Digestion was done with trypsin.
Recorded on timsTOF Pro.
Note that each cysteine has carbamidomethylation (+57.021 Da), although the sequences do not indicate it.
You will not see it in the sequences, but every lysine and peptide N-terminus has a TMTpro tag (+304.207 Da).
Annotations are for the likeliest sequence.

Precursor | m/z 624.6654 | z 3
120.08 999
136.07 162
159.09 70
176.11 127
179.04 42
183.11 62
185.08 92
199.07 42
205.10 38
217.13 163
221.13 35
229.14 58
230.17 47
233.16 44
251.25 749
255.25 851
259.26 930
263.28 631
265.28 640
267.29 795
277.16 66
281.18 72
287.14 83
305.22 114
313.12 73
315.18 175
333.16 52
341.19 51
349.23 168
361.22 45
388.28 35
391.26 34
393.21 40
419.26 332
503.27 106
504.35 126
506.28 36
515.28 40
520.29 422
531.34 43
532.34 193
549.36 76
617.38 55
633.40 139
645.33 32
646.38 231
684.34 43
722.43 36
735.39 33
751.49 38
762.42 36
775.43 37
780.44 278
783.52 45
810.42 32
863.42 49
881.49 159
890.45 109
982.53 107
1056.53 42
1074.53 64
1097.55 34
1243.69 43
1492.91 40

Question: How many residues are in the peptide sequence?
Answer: Residue count: 13.

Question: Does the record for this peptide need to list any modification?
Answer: No reportable modification.

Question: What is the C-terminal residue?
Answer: The residue is arginine (R).

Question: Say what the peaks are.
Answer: 120.08 is imm(F) | 305.22 is whole tag | 391.26 is a1+ | 419.26 is b1+ | 503.27 is y4-NH3+ | 504.35 is a2+ | 520.29 is y4+ | 532.34 is b2+ | 646.38 is b3+ | 762.42 is y6-H2O+ | 775.43 is b4+ | 780.44 is y6+ | 881.49 is y7+ | 890.45 is b5+ | 982.53 is y8+ | 1074.53 is b7-H2O+ | 1097.55 is y9+

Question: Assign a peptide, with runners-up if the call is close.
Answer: NLNEDTTFLPFTR
Probability correct: 99%
Alternatives: nothing close